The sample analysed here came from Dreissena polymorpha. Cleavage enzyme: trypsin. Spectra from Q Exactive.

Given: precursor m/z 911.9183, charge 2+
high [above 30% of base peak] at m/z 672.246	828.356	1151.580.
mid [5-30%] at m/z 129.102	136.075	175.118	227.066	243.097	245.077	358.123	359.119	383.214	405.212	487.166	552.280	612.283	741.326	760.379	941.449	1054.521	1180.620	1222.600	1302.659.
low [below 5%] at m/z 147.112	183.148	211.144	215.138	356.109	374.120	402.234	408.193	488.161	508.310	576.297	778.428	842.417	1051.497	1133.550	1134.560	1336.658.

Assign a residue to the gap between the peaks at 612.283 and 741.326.
With a residue mass of 129.043, glutamate (E) matches the gap of 129.043.

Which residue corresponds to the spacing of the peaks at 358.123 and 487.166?
Difference 129.043, in line with glutamate (E) (residue mass 129.043).

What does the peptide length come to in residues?
Peptide length = 17 residues.

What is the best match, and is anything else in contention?
* (+42.01)-AEDENAPLLSEGGDHAR	99%

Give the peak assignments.
175.118 = y1 | 183.148 = internal PL-CO | 211.144 = internal PL | 227.066 = internal ED-H2O | 243.097 = b2 | 245.077 = internal ED | 356.109 = internal EDE-H2O | 358.123 = b3 | 359.119 = internal DEN | 374.120 = internal EDE | 383.214 = y3 | 487.166 = b4 | 488.161 = internal EDEN | 576.297 = y11^2 | 612.283 = y6 | 672.246 = b6 | 741.326 = y7 | 828.356 = y8 | 941.449 = y9 | 1054.521 = y10 | 1134.560 = y11-NH3 | 1151.580 = y11 | 1336.658 = y13

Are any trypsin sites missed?
None present.

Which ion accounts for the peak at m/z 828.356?
Ion y8 is the peak at m/z 828.356: the last 8 residues (SEGGDHAR), charge 1+.

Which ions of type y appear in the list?
y1, y3, y6, y7, y8, y9, y10, y11 and y13.